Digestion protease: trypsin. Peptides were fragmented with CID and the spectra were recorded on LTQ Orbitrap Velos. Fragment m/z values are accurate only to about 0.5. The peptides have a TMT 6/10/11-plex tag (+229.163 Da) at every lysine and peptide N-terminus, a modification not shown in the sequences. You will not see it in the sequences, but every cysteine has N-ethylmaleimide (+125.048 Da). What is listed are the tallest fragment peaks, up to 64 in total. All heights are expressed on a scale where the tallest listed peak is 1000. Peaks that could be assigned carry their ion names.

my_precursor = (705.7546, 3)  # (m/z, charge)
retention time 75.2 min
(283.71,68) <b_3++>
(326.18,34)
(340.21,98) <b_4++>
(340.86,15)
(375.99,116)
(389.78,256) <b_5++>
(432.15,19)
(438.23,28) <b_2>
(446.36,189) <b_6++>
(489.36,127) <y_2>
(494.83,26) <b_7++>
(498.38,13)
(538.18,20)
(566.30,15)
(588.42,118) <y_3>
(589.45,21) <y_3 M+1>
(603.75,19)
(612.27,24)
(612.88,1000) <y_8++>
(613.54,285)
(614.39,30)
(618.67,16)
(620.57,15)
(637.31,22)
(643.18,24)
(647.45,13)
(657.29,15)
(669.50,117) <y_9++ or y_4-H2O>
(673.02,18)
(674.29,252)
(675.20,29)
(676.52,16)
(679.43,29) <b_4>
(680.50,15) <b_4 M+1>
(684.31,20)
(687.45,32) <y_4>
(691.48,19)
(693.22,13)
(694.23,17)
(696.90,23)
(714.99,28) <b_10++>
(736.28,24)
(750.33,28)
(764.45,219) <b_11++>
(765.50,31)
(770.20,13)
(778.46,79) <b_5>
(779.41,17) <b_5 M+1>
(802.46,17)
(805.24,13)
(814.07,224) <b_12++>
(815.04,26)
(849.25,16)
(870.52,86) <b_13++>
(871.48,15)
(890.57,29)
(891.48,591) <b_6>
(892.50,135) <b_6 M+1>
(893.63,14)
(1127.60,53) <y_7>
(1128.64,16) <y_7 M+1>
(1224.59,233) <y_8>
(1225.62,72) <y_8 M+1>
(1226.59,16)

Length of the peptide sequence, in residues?
It has 14 residues.

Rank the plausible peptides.
#1 AHQLVLPPCDVVIK (almost certain, 99%)

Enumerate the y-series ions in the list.
y2, y3, y4, y7 and y8.

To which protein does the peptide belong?
Constitutive coactivator of PPAR-gamma-like protein 1 (FAM120A, Q6A0A9), residues 271 to 284; number of other genes with the same peptide: 1.

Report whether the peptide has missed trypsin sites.
It has none.

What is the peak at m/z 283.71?
The identity of the m/z 283.71 peak is b_3++: the first 3 residues (AHQ), charge 2+.